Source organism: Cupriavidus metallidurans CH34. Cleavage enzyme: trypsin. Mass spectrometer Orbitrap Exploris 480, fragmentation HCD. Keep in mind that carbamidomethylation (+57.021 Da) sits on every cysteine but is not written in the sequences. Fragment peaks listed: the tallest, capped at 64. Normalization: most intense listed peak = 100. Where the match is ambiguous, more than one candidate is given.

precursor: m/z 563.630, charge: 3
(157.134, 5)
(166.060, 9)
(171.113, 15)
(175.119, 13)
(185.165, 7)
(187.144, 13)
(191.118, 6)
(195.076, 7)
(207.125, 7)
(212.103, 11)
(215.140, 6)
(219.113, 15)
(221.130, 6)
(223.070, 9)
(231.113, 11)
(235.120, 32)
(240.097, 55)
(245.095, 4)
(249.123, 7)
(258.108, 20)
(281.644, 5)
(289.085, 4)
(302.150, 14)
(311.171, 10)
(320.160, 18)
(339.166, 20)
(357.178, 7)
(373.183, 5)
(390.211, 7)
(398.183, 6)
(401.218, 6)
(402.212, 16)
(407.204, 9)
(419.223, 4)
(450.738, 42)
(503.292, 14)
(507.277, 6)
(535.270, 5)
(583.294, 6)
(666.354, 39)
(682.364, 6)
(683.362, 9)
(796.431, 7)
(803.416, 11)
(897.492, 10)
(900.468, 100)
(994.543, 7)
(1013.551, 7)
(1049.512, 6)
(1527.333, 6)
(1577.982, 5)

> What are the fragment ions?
{"175.119": "y(1) +R", "390.211": "y(4) +AGS", "503.292": "y(5) +I", "666.354": "y(6) +Y", "803.416": "y(7) +H", "402.212": "y(7)²⁺", "900.468": "y(8) +P", "450.738": "y(8)²⁺", "1013.551": "y(9) +I", "507.277": "y(9)²⁺", "258.108": "b(2) +EQ", "357.178": "b(3) +V", "302.150": "y(3)-NH3", "373.183": "y(4)-NH3", "240.097": "b(2)-H2O", "339.166": "b(3)-H2O", "171.113": "int VA", "187.144": "int TI-CO", "191.118": "int AF-CO", "207.125": "int PH-CO", "215.140": "int TI", "219.113": "int AF", "221.130": "int FT-CO", "231.113": "int FT-H2O", "235.120": "int PH", "249.123": "int FT", "320.160": "int AFT", "398.183": "int PHY"}

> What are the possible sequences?
EQVAFTIPHYIAGSR
P(correct): 99%

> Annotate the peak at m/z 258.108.
The peak at m/z 258.108 is b(2): the first 2 residues (EQ), charge 1+.

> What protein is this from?
ABC-type transporter, periplasmic component, probable glutamate and aspartate transporter (Rmet_2540, Q1LKA9), residues 130 to 144.

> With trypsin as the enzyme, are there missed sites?
No.

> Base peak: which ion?
The ion y(8) accounts for m/z 900.468: the last 8 residues (PHYIAGSR), charge 1+.